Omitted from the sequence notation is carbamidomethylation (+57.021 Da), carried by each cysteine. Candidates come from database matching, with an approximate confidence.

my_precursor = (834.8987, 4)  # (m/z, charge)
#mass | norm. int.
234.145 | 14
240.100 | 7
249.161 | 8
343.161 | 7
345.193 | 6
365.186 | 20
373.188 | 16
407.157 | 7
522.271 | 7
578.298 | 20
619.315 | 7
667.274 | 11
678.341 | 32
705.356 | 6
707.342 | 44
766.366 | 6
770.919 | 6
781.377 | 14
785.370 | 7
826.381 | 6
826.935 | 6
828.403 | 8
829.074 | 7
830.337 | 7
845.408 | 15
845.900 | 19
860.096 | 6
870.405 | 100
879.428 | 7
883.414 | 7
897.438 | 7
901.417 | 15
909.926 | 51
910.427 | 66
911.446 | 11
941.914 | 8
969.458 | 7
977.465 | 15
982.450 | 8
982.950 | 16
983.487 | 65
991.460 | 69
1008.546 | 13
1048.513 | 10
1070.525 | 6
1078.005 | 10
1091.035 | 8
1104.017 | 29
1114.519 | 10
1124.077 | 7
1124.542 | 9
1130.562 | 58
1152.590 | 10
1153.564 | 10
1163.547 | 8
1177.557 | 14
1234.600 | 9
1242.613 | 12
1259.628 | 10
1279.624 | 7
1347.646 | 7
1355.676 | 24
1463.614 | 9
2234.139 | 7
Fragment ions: y2 (234.15), internal ENV (343.16), y3 (365.19), internal PQF (373.19), internal YEN (407.16), y5 (578.30), y11++ (678.34), b6 (705.36), y6 (707.34), b14++ (781.38), b20+++ (785.37), b15++ (845.41), y7 (870.41), y14-H2O++ (879.43), b16-NH3++ (901.42), b16++ (909.93), b16++ 13C (910.43), b17-H2O++ (982.45), b17-NH3++ (982.95), y8 (983.49), b17++ (991.46), b19++ (1104.02), y9 (1130.56), b20++ (1177.56), y11 (1355.68)
Interpretation: VKQYGENSFVGHSQQEYPQFLYENVMSK, probability 90%
Calculated monoisotopic mass: 3335.5557 Da
Matched intensity: 68%
Bond coverage: 12 of 27
Measured neutral mass: 3335.566 Da

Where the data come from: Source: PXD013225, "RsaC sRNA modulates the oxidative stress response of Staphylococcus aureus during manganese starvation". Source organism: Staphylococcus aureus. Sample details: material: cytoplasmic proteins; method: label-free nanoLC-MS/MS. Digestion protease: trypsin.